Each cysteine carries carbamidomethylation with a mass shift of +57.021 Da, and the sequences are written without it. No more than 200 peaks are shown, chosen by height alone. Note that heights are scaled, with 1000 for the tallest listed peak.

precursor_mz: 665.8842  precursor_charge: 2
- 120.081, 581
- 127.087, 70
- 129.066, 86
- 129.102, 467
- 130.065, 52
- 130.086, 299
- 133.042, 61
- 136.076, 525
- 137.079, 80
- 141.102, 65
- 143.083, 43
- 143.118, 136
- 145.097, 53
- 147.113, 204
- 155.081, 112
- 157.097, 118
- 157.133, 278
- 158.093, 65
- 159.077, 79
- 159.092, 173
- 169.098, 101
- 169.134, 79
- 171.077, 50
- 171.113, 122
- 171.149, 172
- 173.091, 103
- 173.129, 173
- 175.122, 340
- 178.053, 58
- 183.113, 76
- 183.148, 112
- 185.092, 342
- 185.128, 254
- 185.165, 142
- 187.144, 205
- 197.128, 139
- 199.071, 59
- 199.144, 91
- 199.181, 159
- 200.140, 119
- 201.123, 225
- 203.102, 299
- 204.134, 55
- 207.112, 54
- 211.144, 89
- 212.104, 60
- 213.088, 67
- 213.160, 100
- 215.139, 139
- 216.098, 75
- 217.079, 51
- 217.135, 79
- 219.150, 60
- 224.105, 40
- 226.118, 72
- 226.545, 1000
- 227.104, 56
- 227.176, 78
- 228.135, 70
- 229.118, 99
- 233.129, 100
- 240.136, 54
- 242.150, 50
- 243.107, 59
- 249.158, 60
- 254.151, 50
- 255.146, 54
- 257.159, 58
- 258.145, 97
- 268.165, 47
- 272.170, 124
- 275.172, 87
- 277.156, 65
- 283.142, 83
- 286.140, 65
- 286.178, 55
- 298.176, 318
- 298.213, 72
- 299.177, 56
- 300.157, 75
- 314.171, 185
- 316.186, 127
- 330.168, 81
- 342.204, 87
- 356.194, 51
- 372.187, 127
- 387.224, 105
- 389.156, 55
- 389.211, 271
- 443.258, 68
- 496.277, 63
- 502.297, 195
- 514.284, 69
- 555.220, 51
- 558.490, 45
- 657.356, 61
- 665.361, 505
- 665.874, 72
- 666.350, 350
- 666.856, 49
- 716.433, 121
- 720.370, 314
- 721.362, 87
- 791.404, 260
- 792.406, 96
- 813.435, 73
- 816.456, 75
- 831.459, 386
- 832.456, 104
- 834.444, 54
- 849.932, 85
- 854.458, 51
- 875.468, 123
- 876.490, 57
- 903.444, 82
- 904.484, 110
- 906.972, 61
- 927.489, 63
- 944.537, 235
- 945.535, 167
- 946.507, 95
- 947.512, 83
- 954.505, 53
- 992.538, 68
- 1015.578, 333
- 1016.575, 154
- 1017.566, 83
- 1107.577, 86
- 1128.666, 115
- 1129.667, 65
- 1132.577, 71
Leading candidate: TTIAIDTIINQK (likely); TTIAIDTILNQK (long shot)
What each peak is for the first candidate: 147.113 [y1] | 275.172 [y2] | 389.211 [y3] | 502.297 [y4] | 716.433 [y6] | 831.459 [y7] | 944.537 [y8] | 1015.578 [y9] | 1128.666 [y10] | 203.102 [b2] | 316.186 [b3] | 387.224 [b4] | 129.102 [y1-H2O] | 130.086 [y1-NH3] | 257.159 [y2-H2O] | 258.145 [y2-NH3] | 372.187 [y3-NH3] | 813.435 [y7-H2O] | 185.092 [b2-H2O] | 298.176 [b3-H2O] | 268.165 [int(TIA-H2O)] | 286.178 [int(TIA)] | 298.213 [int(IAI)] | 300.157 [int(AID)] | 330.168 [int(IDT)] | 356.194 [int(INQ)] | 299.177 [b3-H2O 13C] | 832.456 [y7 13C] | 945.535 [y8 13C] | 1016.575 [y9 13C] | 1129.667 [y10 13C]

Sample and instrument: Sample details: material: tomb wall material. Proteins were proteolysed with trypsin. The instrument was Orbitrap Exploris 480.